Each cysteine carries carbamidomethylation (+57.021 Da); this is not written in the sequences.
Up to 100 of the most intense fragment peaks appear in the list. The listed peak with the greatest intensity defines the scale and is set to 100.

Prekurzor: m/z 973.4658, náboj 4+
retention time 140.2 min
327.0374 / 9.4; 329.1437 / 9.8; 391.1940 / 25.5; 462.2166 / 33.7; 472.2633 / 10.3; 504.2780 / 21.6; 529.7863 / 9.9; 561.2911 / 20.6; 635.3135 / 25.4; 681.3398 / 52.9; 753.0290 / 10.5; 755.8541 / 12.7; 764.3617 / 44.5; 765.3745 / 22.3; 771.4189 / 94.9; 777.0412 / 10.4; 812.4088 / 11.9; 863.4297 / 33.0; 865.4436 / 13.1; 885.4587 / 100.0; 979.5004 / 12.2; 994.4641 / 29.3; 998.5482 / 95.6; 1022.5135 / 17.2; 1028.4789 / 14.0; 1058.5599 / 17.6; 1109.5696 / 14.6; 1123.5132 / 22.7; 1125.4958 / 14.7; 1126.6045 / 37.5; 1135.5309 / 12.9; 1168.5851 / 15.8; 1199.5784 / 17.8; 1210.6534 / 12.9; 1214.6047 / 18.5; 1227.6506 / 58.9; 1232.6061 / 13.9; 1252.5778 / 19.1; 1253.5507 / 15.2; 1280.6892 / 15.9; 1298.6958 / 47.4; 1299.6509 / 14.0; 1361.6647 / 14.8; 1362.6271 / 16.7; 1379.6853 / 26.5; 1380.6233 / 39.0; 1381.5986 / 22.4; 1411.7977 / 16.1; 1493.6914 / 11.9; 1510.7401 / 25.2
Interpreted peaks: 391.1940 y3 +TDR | 504.2780 y4 +L | 635.3135 y5 +M | 764.3617 y6 +E | 863.4297 y7 +V | 994.4641 y8 +M | 1123.5132 y9 +E | 1252.5778 y10 +E | 1380.6233 y12 +GA | 1493.6914 y13 +L | 1028.4789 b9 | 1299.6509 b12 +GTI | 1199.5784 b22²⁺ | 1362.6271 y12-H2O | 329.1437 QAE internal
Proposed sequence: LQEELSQAEGTIDELKEQVDAALGAEEMVEMLTDR
Probability correct: 0.90
Modified residues: none
Residues whose order the peaks leave open: L1-E9, G10-I12, D13-A22, G24-A25, T33-R35

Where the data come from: The sample was taken from Cricetulus griseus. Experimental condition: strain: CHO-K1 (monoclonal antibody producing); material: cells; medium: SFM-II; treatment: 37 °C (no shift). Proteins were subjected to digestion with trypsin. Recorded with HCD fragmentation (instrument: Orbitrap Eclipse).